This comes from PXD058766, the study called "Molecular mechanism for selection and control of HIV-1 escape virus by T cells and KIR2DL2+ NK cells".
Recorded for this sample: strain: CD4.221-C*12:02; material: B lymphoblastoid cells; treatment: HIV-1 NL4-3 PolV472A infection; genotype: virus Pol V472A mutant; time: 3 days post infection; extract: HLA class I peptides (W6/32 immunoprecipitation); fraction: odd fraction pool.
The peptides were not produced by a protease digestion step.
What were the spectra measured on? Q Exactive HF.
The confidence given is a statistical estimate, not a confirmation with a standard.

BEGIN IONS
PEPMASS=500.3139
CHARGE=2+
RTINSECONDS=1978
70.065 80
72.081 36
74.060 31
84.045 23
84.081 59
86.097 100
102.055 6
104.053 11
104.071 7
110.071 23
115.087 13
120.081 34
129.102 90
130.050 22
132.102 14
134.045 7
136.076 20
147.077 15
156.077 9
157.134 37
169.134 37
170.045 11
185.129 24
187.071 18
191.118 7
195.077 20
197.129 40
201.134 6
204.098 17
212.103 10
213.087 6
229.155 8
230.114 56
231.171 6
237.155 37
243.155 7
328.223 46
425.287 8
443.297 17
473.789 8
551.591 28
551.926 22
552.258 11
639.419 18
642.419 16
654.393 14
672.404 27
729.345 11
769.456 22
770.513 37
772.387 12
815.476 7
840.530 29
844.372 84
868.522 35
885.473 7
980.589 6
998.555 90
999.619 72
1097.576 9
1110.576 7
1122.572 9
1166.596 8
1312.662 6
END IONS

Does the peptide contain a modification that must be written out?
No modification to report.

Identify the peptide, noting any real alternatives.
1. TQKSKVPVL (0.99)

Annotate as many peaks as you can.
70.065: immonium P
72.081: immonium V
74.060: a1
84.045: immonium Q-17
84.081: immonium K-17
86.097: immonium L/I
132.102: y1
212.103: b2-18
213.087: b2-17
230.114: b2
231.171: y2
328.223: y3
443.297: int KSKV
642.419: y6
654.393: b6-18
672.404: b6
769.456: b7
770.513: y7
840.530: a8
868.522: b8
999.619: precursor

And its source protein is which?
Protein ELYS (AHCTF1, Q8WYP5, Homo sapiens), residues 1423 to 1431.